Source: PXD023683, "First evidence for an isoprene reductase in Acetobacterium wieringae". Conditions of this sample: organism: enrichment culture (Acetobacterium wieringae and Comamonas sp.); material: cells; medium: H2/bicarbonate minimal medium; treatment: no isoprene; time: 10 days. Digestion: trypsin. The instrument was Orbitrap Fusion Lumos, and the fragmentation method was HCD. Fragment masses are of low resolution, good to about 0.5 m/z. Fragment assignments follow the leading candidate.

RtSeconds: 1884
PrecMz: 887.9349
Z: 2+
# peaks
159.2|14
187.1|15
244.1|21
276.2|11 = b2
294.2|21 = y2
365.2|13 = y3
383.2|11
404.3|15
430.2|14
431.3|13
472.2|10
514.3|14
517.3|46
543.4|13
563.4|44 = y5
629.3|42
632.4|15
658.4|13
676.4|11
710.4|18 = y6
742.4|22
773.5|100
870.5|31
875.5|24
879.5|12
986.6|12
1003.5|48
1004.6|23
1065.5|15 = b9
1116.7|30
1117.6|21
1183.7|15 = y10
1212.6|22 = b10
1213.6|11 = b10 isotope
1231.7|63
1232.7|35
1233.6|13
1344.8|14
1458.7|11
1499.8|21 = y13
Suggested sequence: KFSTQDQTEFPTAFK, probable, 90%
Modifications: none | Molecular formula: C81H119N19O26 | Precursor mass error: -1.2 ppm | Bonds covered: 6 of 14 | Order taken from the database: K1-F2, S3-Q5, D6-E9, P11-T12, F14-K15